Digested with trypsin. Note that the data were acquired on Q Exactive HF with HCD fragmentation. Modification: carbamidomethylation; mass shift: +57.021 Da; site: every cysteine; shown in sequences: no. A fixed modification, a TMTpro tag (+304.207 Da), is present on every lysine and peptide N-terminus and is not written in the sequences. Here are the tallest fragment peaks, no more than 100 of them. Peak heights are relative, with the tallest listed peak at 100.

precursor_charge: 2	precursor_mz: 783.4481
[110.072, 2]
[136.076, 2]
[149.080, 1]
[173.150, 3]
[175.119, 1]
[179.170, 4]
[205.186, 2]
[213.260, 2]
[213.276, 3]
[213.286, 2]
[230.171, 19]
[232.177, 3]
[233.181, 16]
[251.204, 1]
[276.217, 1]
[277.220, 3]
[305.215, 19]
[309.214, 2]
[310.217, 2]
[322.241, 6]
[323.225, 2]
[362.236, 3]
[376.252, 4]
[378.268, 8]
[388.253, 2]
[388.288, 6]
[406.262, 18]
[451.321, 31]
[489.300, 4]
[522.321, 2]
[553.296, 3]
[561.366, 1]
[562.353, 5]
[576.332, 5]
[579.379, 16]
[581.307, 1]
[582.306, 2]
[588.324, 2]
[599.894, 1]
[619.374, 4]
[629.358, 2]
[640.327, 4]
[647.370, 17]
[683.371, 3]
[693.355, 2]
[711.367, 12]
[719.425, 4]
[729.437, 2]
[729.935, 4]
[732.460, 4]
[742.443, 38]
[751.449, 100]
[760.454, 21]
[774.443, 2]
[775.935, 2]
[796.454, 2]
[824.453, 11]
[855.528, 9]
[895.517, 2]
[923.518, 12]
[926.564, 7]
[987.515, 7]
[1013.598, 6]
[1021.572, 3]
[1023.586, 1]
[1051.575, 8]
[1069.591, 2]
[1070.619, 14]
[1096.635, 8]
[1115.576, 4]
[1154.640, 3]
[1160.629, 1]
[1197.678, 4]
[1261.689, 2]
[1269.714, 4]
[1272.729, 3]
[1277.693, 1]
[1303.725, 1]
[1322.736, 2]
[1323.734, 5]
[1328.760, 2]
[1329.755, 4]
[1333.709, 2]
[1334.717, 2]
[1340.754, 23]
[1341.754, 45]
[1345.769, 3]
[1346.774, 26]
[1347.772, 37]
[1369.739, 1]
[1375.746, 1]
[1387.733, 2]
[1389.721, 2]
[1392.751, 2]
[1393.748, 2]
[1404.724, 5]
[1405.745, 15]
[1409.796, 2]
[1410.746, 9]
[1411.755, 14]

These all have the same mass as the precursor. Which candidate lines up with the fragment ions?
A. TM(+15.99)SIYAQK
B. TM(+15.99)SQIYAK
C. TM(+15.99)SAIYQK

(C)

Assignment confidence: 0.99
Peak labels: 136.076 = immonium Y, 305.215 = tag ion, 378.268 = a1, 406.262 = b1, 451.321 = y1, 489.300 = b2-CH4SO, 553.296 = b2, 561.366 = y2-H2O, 562.353 = y2-NH3, 576.332 = b3-CH4SO, 579.379 = y2, 640.327 = b3, 647.370 = b4-CH4SO, 683.371 = a4, 693.355 = b4-H2O, 711.367 = b4, 742.443 = y3, 751.449 = prec-CH4SO++, 760.454 = b5-CH4SO, 774.443 = prec-H2O++, 796.454 = a5, 824.453 = b5, 855.528 = y4, 923.518 = b6-CH4SO, 926.564 = y5, 987.515 = b6, 1013.598 = y6, 1051.575 = b7-CH4SO, 1096.635 = y7-CH4SO, 1115.576 = b7, 1160.629 = y7